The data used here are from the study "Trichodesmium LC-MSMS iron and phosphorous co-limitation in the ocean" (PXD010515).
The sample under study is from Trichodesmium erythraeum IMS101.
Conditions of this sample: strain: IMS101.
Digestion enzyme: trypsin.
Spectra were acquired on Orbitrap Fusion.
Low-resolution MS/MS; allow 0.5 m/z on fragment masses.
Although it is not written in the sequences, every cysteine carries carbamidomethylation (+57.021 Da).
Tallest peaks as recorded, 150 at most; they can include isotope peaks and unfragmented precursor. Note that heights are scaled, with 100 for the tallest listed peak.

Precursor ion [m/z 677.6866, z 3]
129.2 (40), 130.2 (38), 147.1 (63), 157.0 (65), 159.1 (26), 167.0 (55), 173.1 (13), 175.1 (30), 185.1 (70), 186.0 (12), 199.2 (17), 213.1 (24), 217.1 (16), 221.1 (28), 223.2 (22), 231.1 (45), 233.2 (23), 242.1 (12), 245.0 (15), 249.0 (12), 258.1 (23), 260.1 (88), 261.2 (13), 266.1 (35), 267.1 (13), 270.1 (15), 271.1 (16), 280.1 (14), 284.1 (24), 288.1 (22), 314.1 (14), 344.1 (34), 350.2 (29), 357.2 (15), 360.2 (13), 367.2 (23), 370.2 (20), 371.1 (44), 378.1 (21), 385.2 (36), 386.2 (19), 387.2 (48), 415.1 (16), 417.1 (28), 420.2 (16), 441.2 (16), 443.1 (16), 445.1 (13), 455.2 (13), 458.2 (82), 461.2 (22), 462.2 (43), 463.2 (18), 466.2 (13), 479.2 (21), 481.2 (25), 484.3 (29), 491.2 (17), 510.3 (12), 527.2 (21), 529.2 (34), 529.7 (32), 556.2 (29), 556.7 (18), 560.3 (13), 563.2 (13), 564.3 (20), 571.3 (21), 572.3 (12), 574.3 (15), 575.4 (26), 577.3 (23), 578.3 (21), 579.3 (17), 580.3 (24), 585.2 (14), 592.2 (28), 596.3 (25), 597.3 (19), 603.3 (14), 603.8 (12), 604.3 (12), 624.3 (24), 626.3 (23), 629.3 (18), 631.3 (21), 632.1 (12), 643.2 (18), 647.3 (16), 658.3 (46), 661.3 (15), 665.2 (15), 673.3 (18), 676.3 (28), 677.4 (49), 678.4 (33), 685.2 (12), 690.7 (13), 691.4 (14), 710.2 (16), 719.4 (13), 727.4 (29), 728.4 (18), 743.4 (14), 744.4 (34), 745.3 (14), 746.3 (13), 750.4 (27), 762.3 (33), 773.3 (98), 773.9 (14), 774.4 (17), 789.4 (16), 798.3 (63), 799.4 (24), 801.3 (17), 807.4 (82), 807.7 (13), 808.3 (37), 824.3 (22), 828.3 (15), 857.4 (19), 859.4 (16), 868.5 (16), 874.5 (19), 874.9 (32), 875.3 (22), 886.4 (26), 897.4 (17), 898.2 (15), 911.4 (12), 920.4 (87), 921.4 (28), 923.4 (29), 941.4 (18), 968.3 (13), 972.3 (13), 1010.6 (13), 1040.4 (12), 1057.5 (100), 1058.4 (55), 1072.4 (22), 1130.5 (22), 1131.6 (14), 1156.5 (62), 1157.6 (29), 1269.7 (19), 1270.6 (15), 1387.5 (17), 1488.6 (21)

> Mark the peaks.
[(1057.5, "y9"), (260.1, "y2"), (920.4, "y8"), (807.4, "y7"), (185.1, "b2"), (157.0, "a2"), (147.1, "y1"), (1156.5, "y10"), (1058.4, "y9 iso1"), (462.2, "y4"), (129.2, "y1-H2O"), (385.2, "b4"), (266.1, "b3-H2O"), (529.2, "y9^2+"), (762.3, "b7"), (874.9, "y15^2+"), (556.2, "b10^2+"), (1157.6, "y10 iso1"), (921.4, "y8 iso1"), (750.4, "y13^2+"), (886.4, "b16^2+"), (284.1, "b3"), (577.3, "y5"), (857.4, "b8-H2O"), (1269.7, "y11"), (463.2, "y4 iso1"), (789.4, "y7-H2O"), (357.2, "y3-H2O or a4"), (1270.6, "y11 iso1"), (560.3, "y5-NH3")]

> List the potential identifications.
PSVTFTELVHLMVDSDIK
Confidence: almost certain

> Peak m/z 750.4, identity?
The signal at m/z 750.4 corresponds to y13^2+, namely the last 13 residues (TELVHLMVDSDIK), charge 2+.